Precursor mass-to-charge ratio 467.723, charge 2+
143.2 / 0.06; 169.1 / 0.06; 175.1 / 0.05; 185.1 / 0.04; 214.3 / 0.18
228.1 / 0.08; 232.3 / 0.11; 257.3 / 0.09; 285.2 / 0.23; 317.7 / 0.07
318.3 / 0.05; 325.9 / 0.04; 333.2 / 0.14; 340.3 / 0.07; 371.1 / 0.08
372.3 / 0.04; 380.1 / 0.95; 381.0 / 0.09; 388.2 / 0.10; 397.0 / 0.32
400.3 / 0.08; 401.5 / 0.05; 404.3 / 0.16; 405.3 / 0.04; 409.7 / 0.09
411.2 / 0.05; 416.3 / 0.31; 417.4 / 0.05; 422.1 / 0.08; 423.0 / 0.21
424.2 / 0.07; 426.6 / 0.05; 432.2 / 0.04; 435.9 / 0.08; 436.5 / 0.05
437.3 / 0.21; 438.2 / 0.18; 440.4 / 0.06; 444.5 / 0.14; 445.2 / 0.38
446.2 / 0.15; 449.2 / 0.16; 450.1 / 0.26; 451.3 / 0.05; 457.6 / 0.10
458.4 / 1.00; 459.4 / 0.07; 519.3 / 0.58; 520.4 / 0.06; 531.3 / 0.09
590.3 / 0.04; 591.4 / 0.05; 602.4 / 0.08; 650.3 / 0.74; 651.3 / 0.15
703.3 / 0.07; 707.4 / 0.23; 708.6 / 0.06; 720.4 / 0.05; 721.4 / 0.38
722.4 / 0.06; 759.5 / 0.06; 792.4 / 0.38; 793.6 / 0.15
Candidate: AAAAM(ox)AAEGR
P(correct): 0.90
Modifications: oxidation on M5
Formula: C36H63N13O14S
Monoisotopic mass: 933.4338 Da
Intensity explained: 38%
Bond coverage: 5 of 9
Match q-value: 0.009
Source protein: ATP-dependent helicase, DEAD/DEAH-box family (dedA, Q1D015)
Location: 459-468
Taxon: Myxococcus xanthus
Stretches of unproven order: M5-E8
Peak assignments: b2 at 143.2; y1 at 175.1; b3 at 214.3; y2 at 232.3; a4 at 257.3; b4 at 285.2; y8 2+ at 397.0; a5 at 404.3; prec-H2O 2+ at 458.4; y6 at 650.3; y6 M+1 at 651.3; y7 at 721.4; y7 M+1 at 722.4; y8 at 792.4

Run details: Organism of origin: Myxococcus xanthus DK 1622. Recorded for this sample: strain: DK1622; material: colony cells from interaction zone; medium: CTT agar (1.5%); pairing: wild type with wild type (non-boundary); genotype: wild type. Digestion enzyme: trypsin. MS instrument: LTQ Orbitrap Velos | fragmentation: CID. MS2 resolution: low (0.5 m/z tolerance).